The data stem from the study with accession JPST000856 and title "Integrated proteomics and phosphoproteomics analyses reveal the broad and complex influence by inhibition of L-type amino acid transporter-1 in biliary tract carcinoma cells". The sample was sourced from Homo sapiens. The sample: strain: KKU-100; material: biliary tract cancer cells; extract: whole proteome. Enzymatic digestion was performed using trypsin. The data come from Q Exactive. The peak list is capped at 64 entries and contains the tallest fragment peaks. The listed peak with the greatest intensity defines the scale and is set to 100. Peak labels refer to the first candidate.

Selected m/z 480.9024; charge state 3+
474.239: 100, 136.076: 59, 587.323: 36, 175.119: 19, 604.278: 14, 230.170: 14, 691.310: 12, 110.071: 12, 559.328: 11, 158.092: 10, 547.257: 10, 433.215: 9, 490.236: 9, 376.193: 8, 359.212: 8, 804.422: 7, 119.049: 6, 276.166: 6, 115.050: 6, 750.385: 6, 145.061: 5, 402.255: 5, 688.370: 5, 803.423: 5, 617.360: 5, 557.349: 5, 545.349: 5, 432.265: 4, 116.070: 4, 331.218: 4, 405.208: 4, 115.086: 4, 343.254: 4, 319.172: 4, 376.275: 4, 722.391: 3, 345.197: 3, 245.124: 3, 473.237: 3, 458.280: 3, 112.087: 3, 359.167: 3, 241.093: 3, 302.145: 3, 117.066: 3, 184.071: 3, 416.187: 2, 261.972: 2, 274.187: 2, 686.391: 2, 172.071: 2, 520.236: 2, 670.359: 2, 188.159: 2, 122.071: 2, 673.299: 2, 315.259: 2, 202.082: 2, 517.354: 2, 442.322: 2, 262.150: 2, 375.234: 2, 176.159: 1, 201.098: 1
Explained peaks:
175.12 → y1
262.15 → y2
319.17 → y3
376.19 → y4
433.22 → y5
490.24 → y6
547.26 → y7
604.28 → y8
691.31 → y9
359.21 → b1
474.24 → b2
587.32 → b3
750.39 → b4
158.09 → y1-17
245.12 → y2-17
302.15 → y3-17
359.17 → y4-17
416.19 → y5-17
673.30 → y9-18
331.22 → a1
559.33 → a3
722.39 → a4
115.05 → GG internal
117.07 → SG-28 internal
145.06 → SG internal
172.07 → GGG internal
184.07 → SGG-18 internal
202.08 → SGG internal
112.09 → imm(R-17)
136.08 → imm(Y)
230.17 → cleaved tag
Candidates, best first:
1. [TMT6plex]-EDIYSGGGGGGSR | 0.99
Calculated mass: 1439.6844 Da
Error: +0.7 ppm
Cleavages seen: 12 of 12
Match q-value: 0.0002
Species: Homo sapiens
Observed mass: 1439.685 Da